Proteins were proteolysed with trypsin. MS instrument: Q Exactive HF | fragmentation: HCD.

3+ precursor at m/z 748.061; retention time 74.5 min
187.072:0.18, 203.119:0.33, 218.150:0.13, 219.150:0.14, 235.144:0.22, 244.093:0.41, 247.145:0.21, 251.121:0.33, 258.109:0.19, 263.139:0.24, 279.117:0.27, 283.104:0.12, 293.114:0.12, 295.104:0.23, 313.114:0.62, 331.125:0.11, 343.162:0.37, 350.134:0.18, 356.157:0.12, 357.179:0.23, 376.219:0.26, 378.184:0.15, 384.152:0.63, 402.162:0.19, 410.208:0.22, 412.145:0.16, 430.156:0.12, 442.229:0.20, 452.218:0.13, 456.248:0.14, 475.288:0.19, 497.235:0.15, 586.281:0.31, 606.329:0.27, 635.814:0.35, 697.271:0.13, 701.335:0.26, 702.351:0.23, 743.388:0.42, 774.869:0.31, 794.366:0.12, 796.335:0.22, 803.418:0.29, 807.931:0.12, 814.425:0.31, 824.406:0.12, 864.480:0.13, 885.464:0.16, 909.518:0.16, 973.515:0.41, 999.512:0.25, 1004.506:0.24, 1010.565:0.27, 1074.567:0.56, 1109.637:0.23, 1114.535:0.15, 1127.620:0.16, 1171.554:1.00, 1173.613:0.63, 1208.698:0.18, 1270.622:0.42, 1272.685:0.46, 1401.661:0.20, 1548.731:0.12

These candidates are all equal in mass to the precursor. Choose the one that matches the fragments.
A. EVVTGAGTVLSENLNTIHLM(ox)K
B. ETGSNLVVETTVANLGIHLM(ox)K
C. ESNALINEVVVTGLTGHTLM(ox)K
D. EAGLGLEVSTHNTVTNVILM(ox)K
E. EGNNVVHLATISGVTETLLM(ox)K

Result: C, ESNALINEVVVTGLTGHTLM(ox)K.

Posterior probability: 0.99
Labelled peaks: 313.114 [b3-H2O], 331.125 [b3], 343.162 [NEV internal], 357.179 [INE internal], 384.152 [b4-H2O], 402.162 [b4], 442.229 [NEVV internal], 456.248 [INEV internal], 497.235 [b5-H2O], 702.351 [y6], 803.418 [y7], 807.931 [y15^2], 864.480 [y16^2], 909.518 [y9-CH4SO], 973.515 [y9], 1010.565 [y10-CH4SO], 1074.567 [y10], 1109.637 [y11-CH4SO], 1173.613 [y11], 1208.698 [y12-CH4SO], 1272.685 [y12]
Likely also present: GDAGEYVFMVGDNAAHMVGTAK (3+, m/z 747.34): 218.150 [y2], 244.093 [b3], 376.219 [y4], 430.156 [b5], 475.288 [y5], 606.329 [y6], 743.388 [y7], 814.425 [y8], 885.464 [y9], 999.512 [y10], 1114.535 [y11], 1171.554 [y12], 1270.622 [y13], 1401.661 [y14], 1548.731 [y15]